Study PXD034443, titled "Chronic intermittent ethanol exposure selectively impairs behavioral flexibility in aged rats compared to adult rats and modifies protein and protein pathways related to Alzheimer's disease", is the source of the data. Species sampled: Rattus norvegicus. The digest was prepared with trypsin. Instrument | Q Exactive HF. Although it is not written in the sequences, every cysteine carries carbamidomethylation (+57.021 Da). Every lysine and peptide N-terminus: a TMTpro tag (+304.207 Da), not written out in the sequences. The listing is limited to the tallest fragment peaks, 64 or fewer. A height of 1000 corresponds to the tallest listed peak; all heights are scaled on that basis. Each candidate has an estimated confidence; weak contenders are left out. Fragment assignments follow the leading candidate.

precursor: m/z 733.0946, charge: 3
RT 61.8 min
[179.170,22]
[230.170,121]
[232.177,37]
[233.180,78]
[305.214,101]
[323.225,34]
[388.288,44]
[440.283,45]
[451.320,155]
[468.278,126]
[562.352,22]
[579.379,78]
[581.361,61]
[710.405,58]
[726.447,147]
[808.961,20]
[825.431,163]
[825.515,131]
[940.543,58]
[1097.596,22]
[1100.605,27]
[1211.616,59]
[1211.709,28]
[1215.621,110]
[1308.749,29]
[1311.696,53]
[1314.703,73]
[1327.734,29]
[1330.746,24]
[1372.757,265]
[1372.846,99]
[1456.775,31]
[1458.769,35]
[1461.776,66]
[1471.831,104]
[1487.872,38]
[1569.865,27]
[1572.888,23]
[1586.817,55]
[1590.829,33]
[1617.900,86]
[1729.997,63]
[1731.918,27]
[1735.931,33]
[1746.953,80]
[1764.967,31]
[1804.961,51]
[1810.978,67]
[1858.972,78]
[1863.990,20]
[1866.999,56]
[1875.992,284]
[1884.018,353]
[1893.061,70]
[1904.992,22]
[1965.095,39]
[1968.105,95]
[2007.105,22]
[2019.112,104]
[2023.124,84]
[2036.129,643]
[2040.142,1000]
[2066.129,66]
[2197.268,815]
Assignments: {"305.21": "whole tag", "440.28": "a1", "451.32": "y1", "468.28": "b1", "562.35": "y2-NH3", "579.38": "y2", "581.36": "b2", "710.41": "b3", "726.45": "y3", "808.96": "y8 2+", "825.43": "b4", "825.52": "y4", "940.54": "y5", "1372.76": "b6", "1372.85": "y6", "1471.83": "b7", "1487.87": "y7", "1730.00": "y9", "1746.95": "b9", "2197.27": "precursor"}
Shortlist:
* YIEDKDVFQK: firm
Mods: only the fixed ones | Elemental formula: C83[13C]21H164N16[15N]6O28 | Theoretical neutral mass: 2196.2612 Da | Intensity explained: 38% | Cleavages seen: 9 of 9 | Source protein: Cullin-1 (Cul1, A0A8I5Y0H0) | Taxon: Rattus norvegicus | Precursor neutral mass: 2196.262 Da